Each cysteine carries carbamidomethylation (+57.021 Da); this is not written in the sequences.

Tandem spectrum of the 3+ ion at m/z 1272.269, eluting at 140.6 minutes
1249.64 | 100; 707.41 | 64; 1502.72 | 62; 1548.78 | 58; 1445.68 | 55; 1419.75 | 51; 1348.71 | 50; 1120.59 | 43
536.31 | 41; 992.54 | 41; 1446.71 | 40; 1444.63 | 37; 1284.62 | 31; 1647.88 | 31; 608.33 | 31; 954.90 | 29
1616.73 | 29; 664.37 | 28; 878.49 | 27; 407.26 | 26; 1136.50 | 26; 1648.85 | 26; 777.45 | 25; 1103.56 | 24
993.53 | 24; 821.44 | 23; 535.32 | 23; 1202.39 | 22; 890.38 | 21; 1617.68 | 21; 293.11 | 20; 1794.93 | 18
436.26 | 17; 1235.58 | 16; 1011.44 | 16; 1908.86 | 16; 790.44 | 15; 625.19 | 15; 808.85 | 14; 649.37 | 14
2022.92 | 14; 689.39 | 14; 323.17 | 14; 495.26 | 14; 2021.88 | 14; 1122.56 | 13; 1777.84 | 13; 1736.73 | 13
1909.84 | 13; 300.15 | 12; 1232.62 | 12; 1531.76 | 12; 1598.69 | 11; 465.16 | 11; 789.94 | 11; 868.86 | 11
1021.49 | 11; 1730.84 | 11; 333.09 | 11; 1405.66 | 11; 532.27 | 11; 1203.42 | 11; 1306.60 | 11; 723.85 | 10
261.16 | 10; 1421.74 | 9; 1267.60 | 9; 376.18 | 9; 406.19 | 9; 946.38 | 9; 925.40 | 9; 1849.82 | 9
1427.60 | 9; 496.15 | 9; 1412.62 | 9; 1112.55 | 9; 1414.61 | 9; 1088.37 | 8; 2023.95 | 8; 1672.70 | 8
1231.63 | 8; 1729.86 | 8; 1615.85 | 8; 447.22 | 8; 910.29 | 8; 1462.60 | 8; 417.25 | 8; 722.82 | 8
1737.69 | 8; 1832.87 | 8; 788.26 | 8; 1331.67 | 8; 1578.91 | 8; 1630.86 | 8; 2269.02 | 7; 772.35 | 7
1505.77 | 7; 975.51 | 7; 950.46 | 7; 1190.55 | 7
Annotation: 417.25 (y3), 532.27 (y4), 772.35 (b7), 1021.49 (y8), 1136.50 (y9), 1235.58 (y10), 1306.60 (b12), 1405.66 (b13), 1502.72 (y13), 1729.86 (y15)
Best candidate: LNVDSNEQGSYVVAMETFTNLGPIVDMCVVDLER - 90%
Mods: only the fixed ones
Theoretical neutral mass: 3813.7900 Da
Explained intensity: 9%
Backbone bonds with an ion: 10 of 33
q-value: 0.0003
Protein match: DNA damage-binding protein 1 (Ddb1, A0A9J7FL88)
Protein positions: 348-381
Protein's organism: Cricetulus griseus
Order taken from the database: L1-E7, Q8-V12, A14-T19, N20-L21, G22-I24, M27-V30, L32-R34
Further peaks fit a co-eluting peptide: ATPPQIVNGDQYCGDYELFVEAVEQNTLQEFLK [z=3] - 407.26 (y3), 495.26 (b5), 536.31 (y4), 664.37 (y5), 707.41 (b7), 777.45 (y6), 992.54 (y8), 1249.64 (y10), 1284.62 (b12), 1348.71 (y11), 1419.75 (y12), 1794.93 (y15), 2021.88 (b18)

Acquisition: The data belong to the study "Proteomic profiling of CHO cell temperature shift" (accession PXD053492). Sample: Cricetulus griseus. Sample conditions: strain: CHO-K1 (monoclonal antibody producing); material: cells; medium: SFM-II; treatment: 37 °C (no shift). Digested with trypsin. Precursors were fragmented using HCD; instrument: Orbitrap Eclipse.